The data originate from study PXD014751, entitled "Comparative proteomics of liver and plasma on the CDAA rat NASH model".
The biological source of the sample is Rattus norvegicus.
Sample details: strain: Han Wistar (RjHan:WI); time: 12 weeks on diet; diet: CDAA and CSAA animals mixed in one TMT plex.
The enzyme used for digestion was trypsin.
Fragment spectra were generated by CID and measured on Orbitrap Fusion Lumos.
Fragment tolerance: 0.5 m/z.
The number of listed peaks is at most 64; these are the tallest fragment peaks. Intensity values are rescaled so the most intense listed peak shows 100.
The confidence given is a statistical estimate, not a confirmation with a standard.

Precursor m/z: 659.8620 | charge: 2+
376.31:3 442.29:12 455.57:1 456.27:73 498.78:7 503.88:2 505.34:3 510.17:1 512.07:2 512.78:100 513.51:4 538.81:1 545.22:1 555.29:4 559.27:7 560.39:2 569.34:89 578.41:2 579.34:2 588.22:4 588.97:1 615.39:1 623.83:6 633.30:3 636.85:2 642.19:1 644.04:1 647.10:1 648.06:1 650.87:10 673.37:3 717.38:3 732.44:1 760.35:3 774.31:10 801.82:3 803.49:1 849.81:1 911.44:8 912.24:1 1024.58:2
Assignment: [TMT6plex]-ITDSAGHILY
P(correct): 99%
Runners-up: none close
Modifications: a TMT 6/10/11-plex tag on the N-terminus; Calculated monoisotopic mass: 1317.7132 Da; Precursor mass error: -2.8 ppm; Intensity explained: 81%; Backbone bonds with an ion: 7 of 9; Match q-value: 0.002; Source protein: Transmembrane emp24 domain-containing protein 10 (Tmed10, Q63584); Residues: 76-85; Taxon: Rattus norvegicus; Cleavage: one end was not made by the enzyme; Order taken from the database: I1-D3
Identified fragments:
376.31 3 none
442.29 12 none
455.57 1 none
456.27 73 b7²⁺
498.78 7 none
503.88 2 none
505.34 3 none
510.17 1 none
512.07 2 none
512.78 100 b8²⁺
513.51 4 none
538.81 1 none
545.22 1 none
555.29 4 none
559.27 7 b3
560.39 2 b3 iso1
569.34 89 b9²⁺
578.41 2 none
579.34 2 none
588.22 4 none
588.97 1 none
615.39 1 none
623.83 6 none
633.30 3 none
636.85 2 none
642.19 1 none
644.04 1 none
647.10 1 none
648.06 1 none
650.87 10 precursor-H2O²⁺
673.37 3 y6
717.38 3 b5
732.44 1 none
760.35 3 y7
774.31 10 b6
801.82 3 none
803.49 1 none
849.81 1 none
911.44 8 b7
912.24 1 b7 iso1
1024.58 2 b8